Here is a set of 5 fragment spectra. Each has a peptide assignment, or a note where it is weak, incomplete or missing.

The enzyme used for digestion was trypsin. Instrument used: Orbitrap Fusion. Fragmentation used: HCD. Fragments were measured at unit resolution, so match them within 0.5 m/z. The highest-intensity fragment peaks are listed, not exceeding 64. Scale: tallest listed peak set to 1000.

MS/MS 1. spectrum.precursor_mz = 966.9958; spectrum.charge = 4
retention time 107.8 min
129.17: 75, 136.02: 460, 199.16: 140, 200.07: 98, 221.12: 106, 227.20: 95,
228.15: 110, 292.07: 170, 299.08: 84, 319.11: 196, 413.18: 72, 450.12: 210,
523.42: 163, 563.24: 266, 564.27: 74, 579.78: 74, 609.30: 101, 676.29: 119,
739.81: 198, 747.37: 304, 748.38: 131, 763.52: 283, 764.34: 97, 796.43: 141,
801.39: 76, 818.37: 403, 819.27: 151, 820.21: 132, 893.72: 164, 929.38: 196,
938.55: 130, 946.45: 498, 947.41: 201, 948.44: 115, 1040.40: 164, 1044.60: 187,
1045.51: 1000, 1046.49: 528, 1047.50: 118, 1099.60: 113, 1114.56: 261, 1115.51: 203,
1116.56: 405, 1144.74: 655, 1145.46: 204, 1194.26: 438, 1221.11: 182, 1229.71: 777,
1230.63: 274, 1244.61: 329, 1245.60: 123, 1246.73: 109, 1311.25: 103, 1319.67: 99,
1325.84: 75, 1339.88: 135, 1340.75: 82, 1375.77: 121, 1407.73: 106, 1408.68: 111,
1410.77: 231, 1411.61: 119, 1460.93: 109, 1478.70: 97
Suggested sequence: LLQDFFNGRDLNKSINPDEAVAYGAAVQAAILMGDK - 99%
Precursor error: +0.6 ppm
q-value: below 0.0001
Identified fragments: 319.11 y3, 450.12 y4, 563.24 y5, 676.29 y6, 747.37 y7, 818.37 y8, 946.45 y9, 1045.51 y10, 523.42 y10²⁺, 1116.56 y11, 1244.61 y13, 1407.73 y14, 1478.70 y15, 227.20 b2, 1319.67 b11, 1044.60 b18²⁺, 1144.74 b20²⁺, 763.52 b20³⁺, 1194.26 b21²⁺, 796.43 b21³⁺, 1229.71 b22²⁺, 1311.25 b23²⁺, 1339.88 b24²⁺, 893.72 b24³⁺, 1410.77 b26²⁺, 1040.40 b29³⁺, 129.17 y1-H2O, 801.39 y8-NH3, 199.16 a2, 739.81 y15²⁺ or b19³⁺, 938.55 b16²⁺ or y19-NH3²⁺, 1221.11 b22-NH3²⁺ or b22-H2O²⁺, 136.02 Y immonium, 564.27 y5+i, 748.38 y7+i, 819.27 y8+i, 947.41 y9+i, 1046.49 y10+i, 1245.60 y13+i, 1408.68 y14+i

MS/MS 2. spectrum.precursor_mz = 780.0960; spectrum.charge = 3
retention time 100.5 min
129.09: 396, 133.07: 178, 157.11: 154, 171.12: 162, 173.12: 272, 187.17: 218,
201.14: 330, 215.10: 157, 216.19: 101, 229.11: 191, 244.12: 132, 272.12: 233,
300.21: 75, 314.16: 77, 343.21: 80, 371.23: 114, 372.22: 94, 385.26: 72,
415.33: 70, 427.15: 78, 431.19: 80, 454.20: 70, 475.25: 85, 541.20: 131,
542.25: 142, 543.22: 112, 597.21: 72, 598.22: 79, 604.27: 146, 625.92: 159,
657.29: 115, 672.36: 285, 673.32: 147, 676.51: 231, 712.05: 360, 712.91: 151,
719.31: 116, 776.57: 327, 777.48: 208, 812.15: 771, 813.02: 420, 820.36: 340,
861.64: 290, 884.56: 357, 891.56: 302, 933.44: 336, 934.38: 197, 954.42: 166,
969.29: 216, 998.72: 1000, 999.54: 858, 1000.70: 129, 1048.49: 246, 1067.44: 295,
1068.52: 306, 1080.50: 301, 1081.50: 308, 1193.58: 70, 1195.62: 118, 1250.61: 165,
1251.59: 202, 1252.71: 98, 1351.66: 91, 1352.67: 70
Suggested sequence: LNDLEEALQQAKEDLARLLR - 90%
Precursor error: +0.4 ppm
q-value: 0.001
Organism: Homo sapiens
Identified fragments: 201.14 y3²⁺, 371.23 y6²⁺, 657.29 y11²⁺, 998.72 y17²⁺, 343.21 b3, 891.56 b16²⁺, 157.11 y1-H2O, 712.05 y12-H2O²⁺, 604.27 b11-H2O²⁺

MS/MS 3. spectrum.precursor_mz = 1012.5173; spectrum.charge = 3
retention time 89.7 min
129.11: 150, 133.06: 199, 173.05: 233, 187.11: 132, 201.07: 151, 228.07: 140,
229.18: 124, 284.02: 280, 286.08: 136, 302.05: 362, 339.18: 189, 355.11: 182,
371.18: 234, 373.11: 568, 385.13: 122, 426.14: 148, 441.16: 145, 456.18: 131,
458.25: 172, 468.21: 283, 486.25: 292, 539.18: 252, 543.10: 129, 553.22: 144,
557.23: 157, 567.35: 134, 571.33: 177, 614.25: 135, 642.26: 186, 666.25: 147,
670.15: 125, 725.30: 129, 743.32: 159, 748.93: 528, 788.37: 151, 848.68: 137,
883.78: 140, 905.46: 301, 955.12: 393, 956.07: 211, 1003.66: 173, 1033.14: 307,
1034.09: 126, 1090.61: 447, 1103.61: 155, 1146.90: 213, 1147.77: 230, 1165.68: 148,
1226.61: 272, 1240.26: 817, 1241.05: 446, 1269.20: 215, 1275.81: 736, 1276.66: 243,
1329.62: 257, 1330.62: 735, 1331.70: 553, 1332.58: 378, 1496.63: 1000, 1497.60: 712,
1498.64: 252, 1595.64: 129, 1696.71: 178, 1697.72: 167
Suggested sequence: ATEALAGELDGVVITVPAYFDDAQRQGTK - 99%
Precursor error: +1.8 ppm
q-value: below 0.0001
Identified fragments: 788.37 y7, 1496.63 y13, 748.93 y13²⁺, 1595.64 y14, 1696.71 y15, 848.68 y15²⁺, 905.46 y16²⁺, 955.12 y17²⁺, 1033.14 y19²⁺, 1090.61 y20²⁺, 1146.90 y21²⁺, 1240.26 y23²⁺, 1275.81 y24²⁺, 173.05 b2, 302.05 b3, 373.11 b4, 187.11 b4²⁺, 486.25 b5, 557.23 b6, 614.25 b7, 743.32 b8, 1226.61 b13, 129.11 y1-H2O, 571.33 y5-H2O, 284.02 b3-H2O, 355.11 b4-H2O, 468.21 b5-H2O, 539.18 b6-H2O, 725.30 b8-H2O, 458.25 a5, 670.15 y18³⁺ or b14²⁺, 1497.60 y13+i, 1697.72 y15+i

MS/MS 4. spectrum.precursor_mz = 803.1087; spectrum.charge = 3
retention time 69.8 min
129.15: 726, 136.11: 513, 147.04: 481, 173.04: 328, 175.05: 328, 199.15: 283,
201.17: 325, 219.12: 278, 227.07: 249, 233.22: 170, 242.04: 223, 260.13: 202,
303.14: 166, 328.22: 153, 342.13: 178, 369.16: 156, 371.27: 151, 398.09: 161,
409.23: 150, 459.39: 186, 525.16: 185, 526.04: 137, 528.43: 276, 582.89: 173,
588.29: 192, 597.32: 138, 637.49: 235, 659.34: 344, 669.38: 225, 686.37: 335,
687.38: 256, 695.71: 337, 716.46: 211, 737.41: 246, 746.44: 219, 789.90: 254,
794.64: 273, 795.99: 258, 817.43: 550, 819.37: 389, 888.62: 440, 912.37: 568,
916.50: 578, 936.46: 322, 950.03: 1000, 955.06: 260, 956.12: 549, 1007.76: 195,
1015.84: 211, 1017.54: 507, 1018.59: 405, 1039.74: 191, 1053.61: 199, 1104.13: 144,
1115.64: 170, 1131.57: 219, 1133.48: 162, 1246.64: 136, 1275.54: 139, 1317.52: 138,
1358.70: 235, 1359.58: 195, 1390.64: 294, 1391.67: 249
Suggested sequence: AIRFVVMVTPEDLKANAEYIK - 99%
Precursor error: +2.6 ppm
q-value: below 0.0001
Identified fragments: 147.04 y1, 260.13 y2, 737.41 y6, 369.16 y6²⁺, 936.46 y8, 582.89 y10²⁺, 1390.64 y12, 695.71 y12²⁺, 746.44 y13²⁺, 795.99 y14²⁺, 686.37 b6, 817.43 b7, 409.23 b7²⁺, 916.50 b8, 1017.54 b9, 1358.70 b12, 1131.57 b20²⁺, 129.15 y1-H2O, 242.04 y2-H2O, 669.38 b6-NH3, 136.11 Y immonium, 1018.59 b9+i, 1359.58 b12+i, 1391.67 y12+i

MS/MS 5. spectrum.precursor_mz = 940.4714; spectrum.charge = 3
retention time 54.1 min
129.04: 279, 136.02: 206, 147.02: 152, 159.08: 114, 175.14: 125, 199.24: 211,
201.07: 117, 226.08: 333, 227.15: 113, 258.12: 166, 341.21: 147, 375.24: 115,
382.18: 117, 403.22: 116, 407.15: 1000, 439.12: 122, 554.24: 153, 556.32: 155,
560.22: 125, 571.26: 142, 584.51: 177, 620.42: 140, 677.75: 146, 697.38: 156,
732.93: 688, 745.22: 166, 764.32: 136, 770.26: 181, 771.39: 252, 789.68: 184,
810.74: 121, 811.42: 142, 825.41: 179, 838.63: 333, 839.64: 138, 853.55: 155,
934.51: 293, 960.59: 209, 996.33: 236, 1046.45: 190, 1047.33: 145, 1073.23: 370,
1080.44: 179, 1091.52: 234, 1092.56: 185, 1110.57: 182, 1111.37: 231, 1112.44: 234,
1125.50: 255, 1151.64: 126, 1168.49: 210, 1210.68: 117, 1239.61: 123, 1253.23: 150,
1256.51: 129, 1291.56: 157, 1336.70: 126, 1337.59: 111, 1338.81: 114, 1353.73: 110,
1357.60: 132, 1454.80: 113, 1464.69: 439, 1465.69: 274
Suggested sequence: GGGGGGGGGGGGGGGSVSLLPGAAPSPQRLDLDK - 60%; none of these - 40%
Identified fragments: 147.02 y1, 375.24 y3, 1168.49 y10, 1239.61 y11, 1464.69 y14, 732.93 y14²⁺, 789.68 y15²⁺, 1125.50 y24²⁺, 1210.68 y27²⁺, 571.26 b10, 129.04 y1-H2O, 1151.64 y10-NH3, 382.18 b7-H2O, 439.12 b8-H2O, 556.32 b18-H2O²⁺, 201.07 a4 or b7²⁺, 620.42 y11²⁺ or y18-H2O³⁺, 934.51 parent-H2O³⁺, 1465.69 y14+i